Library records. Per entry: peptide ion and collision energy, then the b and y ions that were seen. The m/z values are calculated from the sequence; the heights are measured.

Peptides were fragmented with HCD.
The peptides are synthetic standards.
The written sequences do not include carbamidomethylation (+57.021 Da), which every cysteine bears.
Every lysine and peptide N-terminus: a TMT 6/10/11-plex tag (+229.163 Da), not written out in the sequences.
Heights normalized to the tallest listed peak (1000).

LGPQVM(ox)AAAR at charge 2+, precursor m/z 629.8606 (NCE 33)
[
m_z=343.254; I=1000; id=b1
m_z=175.119; I=714; id=y1
m_z=400.276; I=428; id=b2
m_z=625.387; I=286; id=b4
m_z=724.456; I=286; id=b5
m_z=916.467; I=286; id=y9
m_z=388.230; I=143; id=y4
]

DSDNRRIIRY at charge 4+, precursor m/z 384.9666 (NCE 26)
[
m_z=330.870; I=1000; id=y7^3
m_z=547.256; I=600; id=b3
m_z=398.223; I=130; id=y9^3
m_z=345.197; I=100; id=b1
m_z=432.229; I=40; id=b2
m_z=451.266; I=40; id=y3
m_z=338.182; I=20; id=y2
m_z=564.350; I=20; id=y4
m_z=360.729; I=10; id=y5^2
]

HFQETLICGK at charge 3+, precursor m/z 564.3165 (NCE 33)
[
m_z=593.328; I=1000; id=y3
m_z=436.727; I=598; id=b5^2
m_z=433.297; I=526; id=y2
m_z=706.412; I=340; id=y4
m_z=386.203; I=320; id=b4^2
m_z=297.168; I=175; id=y3^2
m_z=321.682; I=175; id=b3^2
m_z=872.446; I=144; id=b5
m_z=985.530; I=134; id=b6
m_z=367.229; I=113; id=b1
m_z=514.298; I=103; id=b2
m_z=376.276; I=93; id=y1
m_z=493.269; I=82; id=b6^2
m_z=642.356; I=72; id=b3
m_z=771.399; I=72; id=b4
m_z=353.710; I=52; id=y4^2
m_z=819.496; I=52; id=y5
m_z=1098.615; I=41; id=b7
m_z=920.544; I=10; id=y6
]

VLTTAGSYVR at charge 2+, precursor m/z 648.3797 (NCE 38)
[
m_z=329.239; I=1000; id=b1
m_z=175.119; I=890; id=y1
m_z=967.521; I=840; id=y9
m_z=859.509; I=530; id=b7
m_z=854.437; I=450; id=y8
m_z=442.323; I=420; id=b2
m_z=772.477; I=320; id=b6
m_z=644.418; I=250; id=b4
m_z=543.370; I=220; id=b3
m_z=753.389; I=220; id=y7
m_z=1022.572; I=220; id=b8
m_z=715.455; I=200; id=b5
m_z=652.341; I=170; id=y6
m_z=1121.640; I=160; id=b9
m_z=581.304; I=90; id=y5
m_z=274.187; I=70; id=y2
m_z=437.251; I=50; id=y3
m_z=524.283; I=40; id=y4
]

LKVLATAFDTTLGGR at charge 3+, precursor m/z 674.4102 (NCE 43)
[
m_z=604.341; I=1000; id=y6
m_z=400.294; I=710; id=b3^2
m_z=350.760; I=690; id=b2^2
m_z=456.836; I=660; id=b4^2
m_z=492.355; I=510; id=b5^2
m_z=542.878; I=380; id=b6^2
m_z=343.254; I=370; id=b1
m_z=578.397; I=320; id=b7^2
m_z=175.119; I=300; id=y1
m_z=709.445; I=280; id=b9^2
m_z=1109.559; I=200; id=y11
m_z=719.368; I=180; id=y7
m_z=700.512; I=170; id=b2
m_z=289.162; I=160; id=y3
m_z=866.437; I=160; id=y8
m_z=402.246; I=150; id=y4
m_z=503.294; I=150; id=y5
m_z=1038.521; I=150; id=y10
m_z=1222.643; I=150; id=y12
m_z=937.474; I=140; id=y9
m_z=799.581; I=110; id=b3
m_z=912.665; I=100; id=b4
m_z=1321.711; I=80; id=y13
m_z=983.702; I=70; id=b5
m_z=232.140; I=60; id=y2
m_z=651.931; I=60; id=b8^2
m_z=1084.749; I=40; id=b6
m_z=839.988; I=30; id=y14^2
m_z=759.968; I=20; id=b10^2
m_z=1155.786; I=20; id=b7
m_z=1417.882; I=10; id=b9
]

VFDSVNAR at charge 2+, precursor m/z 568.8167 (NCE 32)
[
m_z=546.299; I=1000; id=y5
m_z=591.334; I=810; id=b3
m_z=808.395; I=610; id=y7
m_z=175.119; I=600; id=y1
m_z=678.366; I=430; id=b4
m_z=891.477; I=420; id=b6
m_z=777.434; I=390; id=b5
m_z=962.514; I=350; id=b7
m_z=329.239; I=280; id=b1
m_z=661.326; I=130; id=y6
m_z=476.307; I=90; id=b2
m_z=246.156; I=80; id=y2
]

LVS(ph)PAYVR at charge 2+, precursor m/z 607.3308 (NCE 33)
[
m_z=605.341; I=1000; id=y5
m_z=175.119; I=410; id=y1
m_z=343.254; I=310; id=b1
m_z=442.323; I=140; id=b2
m_z=437.251; I=120; id=y3
m_z=274.187; I=110; id=y2
m_z=777.411; I=80; id=b5
m_z=940.474; I=40; id=b6
m_z=508.288; I=10; id=y4
m_z=609.321; I=10; id=b3
m_z=1039.543; I=10; id=b7
]

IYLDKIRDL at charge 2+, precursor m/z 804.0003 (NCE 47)
[
m_z=343.254; I=1000; id=b1
m_z=506.318; I=610; id=b2
m_z=734.429; I=600; id=b4
m_z=873.572; I=430; id=y5
m_z=403.230; I=180; id=y3
m_z=619.402; I=140; id=b3
m_z=1264.746; I=120; id=y8
m_z=516.314; I=100; id=y4
m_z=988.599; I=100; id=y6
m_z=437.290; I=90; id=y5^2
m_z=1101.683; I=80; id=y7
m_z=546.347; I=40; id=b5^2
]

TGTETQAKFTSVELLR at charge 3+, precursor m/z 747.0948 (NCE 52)
[
m_z=175.119; I=1000; id=y1
m_z=618.330; I=270; id=b4
m_z=331.218; I=210; id=b1
m_z=401.287; I=200; id=y3
m_z=489.287; I=180; id=b3
m_z=388.239; I=160; id=b2
m_z=288.203; I=110; id=y2
m_z=719.377; I=100; id=b5
m_z=847.436; I=90; id=b6
m_z=638.369; I=60; id=b8^2
m_z=918.473; I=60; id=b7
m_z=530.330; I=40; id=y4
m_z=716.430; I=40; id=y6
m_z=762.427; I=30; id=b10^2
m_z=817.478; I=30; id=y7
m_z=964.546; I=30; id=y8
m_z=629.398; I=20; id=y5
m_z=711.903; I=10; id=b9^2
]

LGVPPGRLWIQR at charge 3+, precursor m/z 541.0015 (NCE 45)
[
m_z=400.276; I=1000; id=b2
m_z=499.344; I=860; id=b3
m_z=175.119; I=630; id=y1
m_z=343.254; I=220; id=b1
m_z=561.830; I=190; id=y9^2
m_z=453.790; I=170; id=b7^2
m_z=602.341; I=170; id=y4
m_z=715.425; I=170; id=y5
m_z=416.262; I=110; id=y3
m_z=603.371; I=90; id=b9^2
m_z=303.178; I=80; id=y2
m_z=1122.653; I=70; id=y9
m_z=513.304; I=50; id=y8^2
m_z=510.332; I=40; id=b8^2
m_z=639.875; I=40; id=y11^2
m_z=611.364; I=30; id=y10^2
m_z=436.267; I=20; id=y6^2
m_z=750.471; I=20; id=b6
m_z=1025.600; I=20; id=y8
m_z=596.397; I=10; id=b4
m_z=659.914; I=10; id=b10^2
m_z=723.943; I=10; id=b11^2
]

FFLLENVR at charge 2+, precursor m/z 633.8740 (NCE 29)
[
m_z=175.119; I=1000; id=y1
m_z=879.518; I=980; id=b5
m_z=890.509; I=920; id=y7
m_z=388.230; I=880; id=y3
m_z=377.239; I=870; id=b1
m_z=993.561; I=820; id=b6
m_z=637.391; I=810; id=b3
m_z=750.475; I=700; id=b4
m_z=1092.629; I=400; id=b7
m_z=524.307; I=380; id=b2
m_z=743.441; I=370; id=y6
m_z=630.357; I=330; id=y5
m_z=274.187; I=140; id=y2
m_z=517.273; I=130; id=y4
]